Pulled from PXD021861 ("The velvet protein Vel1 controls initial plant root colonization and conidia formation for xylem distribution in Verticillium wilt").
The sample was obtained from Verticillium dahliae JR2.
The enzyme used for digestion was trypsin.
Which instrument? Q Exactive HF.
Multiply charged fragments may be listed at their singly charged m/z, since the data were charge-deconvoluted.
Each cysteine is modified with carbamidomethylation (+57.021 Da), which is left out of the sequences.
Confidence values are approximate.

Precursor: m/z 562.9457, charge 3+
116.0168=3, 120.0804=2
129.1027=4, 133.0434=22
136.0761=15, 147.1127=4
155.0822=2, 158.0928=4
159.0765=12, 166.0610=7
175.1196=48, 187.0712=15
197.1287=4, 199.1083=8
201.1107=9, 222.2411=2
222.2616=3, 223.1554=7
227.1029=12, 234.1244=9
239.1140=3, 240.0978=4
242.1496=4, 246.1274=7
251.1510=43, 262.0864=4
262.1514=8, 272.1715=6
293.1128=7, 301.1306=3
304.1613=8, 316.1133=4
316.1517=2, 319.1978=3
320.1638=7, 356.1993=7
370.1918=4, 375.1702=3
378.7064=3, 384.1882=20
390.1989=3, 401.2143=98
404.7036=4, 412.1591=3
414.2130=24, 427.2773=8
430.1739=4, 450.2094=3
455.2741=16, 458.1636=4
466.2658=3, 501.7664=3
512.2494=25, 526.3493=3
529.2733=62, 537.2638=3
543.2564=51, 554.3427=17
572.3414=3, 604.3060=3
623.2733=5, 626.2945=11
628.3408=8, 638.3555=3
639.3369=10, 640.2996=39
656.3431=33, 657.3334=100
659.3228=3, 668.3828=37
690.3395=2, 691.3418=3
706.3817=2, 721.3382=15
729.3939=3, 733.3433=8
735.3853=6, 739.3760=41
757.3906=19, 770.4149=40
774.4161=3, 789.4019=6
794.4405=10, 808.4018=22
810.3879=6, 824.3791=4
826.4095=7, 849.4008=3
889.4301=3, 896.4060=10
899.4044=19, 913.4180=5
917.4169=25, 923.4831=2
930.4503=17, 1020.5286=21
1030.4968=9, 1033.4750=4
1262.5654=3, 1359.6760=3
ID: LHYELTCLQQPER 0.99
Modifications: only the fixed ones | Formula: C73H115N21O23S | Explained intensity: 68% | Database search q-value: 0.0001 | Measured neutral mass: 1685.815 Da | Stretches of unproven order: L1-H2
Peaks accounted for:
175.1196  y1
304.1613  y2
401.2143  y3
201.1107  y3^2
529.2733  y4
657.3334  y5
770.4149  y6
930.4503  y7
251.1510  b2
414.2130  b3
543.2564  b4
656.3431  b5
757.3906  b6
917.4169  b7
1030.4968  b8
158.0928  y1-17
384.1882  y3-17
512.2494  y4-17
640.2996  y5-17
320.1638  y5-18^2
913.4180  y7-17
739.3760  b6-18
370.1918  b6-18^2
899.4044  b7-18
450.2094  b7-18^2
223.1554  a2
729.3939  a6
889.4301  a7
199.1083  PE-28 internal
227.1029  PE internal
242.1496  LQ internal
262.0864  TC internal
293.1128  YE internal
301.1306  HY internal
375.1702  LTC internal
412.1591  HYE-18 internal
430.1739  HYE internal
133.0434  immonium C(cam)
136.0761  immonium Y